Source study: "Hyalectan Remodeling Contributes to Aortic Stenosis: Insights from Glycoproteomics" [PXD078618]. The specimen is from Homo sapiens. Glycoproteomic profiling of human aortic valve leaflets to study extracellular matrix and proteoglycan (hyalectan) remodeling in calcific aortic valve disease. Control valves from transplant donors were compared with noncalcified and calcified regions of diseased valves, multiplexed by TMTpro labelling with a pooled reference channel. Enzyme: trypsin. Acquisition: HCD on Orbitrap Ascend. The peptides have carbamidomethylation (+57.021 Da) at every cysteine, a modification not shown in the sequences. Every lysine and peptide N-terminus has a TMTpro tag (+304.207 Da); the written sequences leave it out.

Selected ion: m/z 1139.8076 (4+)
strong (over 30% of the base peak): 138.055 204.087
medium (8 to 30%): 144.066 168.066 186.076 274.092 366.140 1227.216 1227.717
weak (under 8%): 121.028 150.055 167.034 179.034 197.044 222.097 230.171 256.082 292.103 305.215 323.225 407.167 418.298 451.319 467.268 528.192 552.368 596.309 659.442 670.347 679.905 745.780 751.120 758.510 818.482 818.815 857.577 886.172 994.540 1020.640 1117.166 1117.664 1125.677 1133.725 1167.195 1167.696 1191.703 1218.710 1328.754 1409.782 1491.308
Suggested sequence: LLQVVYLHSNNITK plus an N-glycan near 2305 Da; its composition is open, taking the precursor as the M+1 isotope peak
Est. probability: 90%
Other contenders: none found
Fragment assignments: [(138.06, "HexNAc fragment oxonium"), (144.07, "HexNAc fragment oxonium"), (168.07, "HexNAc-2H2O oxonium"), (186.08, "HexNAc-H2O oxonium"), (204.09, "HexNAc oxonium"), (305.22, "cleaved tag"), (366.14, "HexHexNAc oxonium"), (418.30, "b1"), (451.32, "y1"), (528.19, "Hex2HexNAc oxonium"), (552.37, "y2"), (659.44, "b3"), (758.51, "b4"), (818.48, "Y1^3+"), (818.82, "Y1^3+ isotope"), (857.58, "b5"), (886.17, "Y2^3+"), (1020.64, "b6"), (1125.68, "Y0^2+"), (1133.73, "b7"), (1227.22, "Y1^2+"), (1227.72, "Y1^2+ isotope"), (1328.75, "Y2^2+"), (1409.78, "Y3^2+")]